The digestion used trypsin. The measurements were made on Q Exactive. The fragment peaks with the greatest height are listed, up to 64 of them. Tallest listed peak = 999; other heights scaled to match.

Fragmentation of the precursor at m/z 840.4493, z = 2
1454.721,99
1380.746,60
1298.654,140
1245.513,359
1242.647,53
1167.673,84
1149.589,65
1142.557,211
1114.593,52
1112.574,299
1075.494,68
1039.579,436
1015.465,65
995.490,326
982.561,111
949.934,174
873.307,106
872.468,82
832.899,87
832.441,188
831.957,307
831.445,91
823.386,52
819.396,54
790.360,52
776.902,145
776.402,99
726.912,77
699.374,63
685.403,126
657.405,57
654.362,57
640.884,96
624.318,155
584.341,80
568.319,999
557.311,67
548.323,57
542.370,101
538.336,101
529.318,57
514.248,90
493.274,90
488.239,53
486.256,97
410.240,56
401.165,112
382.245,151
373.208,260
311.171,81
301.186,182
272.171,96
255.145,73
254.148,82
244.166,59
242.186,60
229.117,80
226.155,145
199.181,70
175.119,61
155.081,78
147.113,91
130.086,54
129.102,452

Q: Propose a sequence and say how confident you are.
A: KPGVGVFPSQDPAQPR
Probability: 99%

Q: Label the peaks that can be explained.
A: {"175.119": "y1", "226.155": "b2", "254.148": "internal PGV", "255.145": "y2-NH3", "272.171": "y2", "311.171": "internal PGVG", "382.245": "b4", "410.240": "internal PGVGV", "538.336": "b6", "557.311": "internal PGVGVF", "568.319": "y5", "657.405": "a7", "685.403": "b7", "776.402": "y15 2+", "776.902": "y15 2+ M+1", "831.445": "precursor-H2O 2+", "995.490": "y9", "1112.574": "b11", "1142.557": "y10", "1298.654": "y12"}

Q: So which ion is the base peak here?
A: What appears at m/z 568.319 is y5, namely the last 5 residues (PAQPR), charge 1+.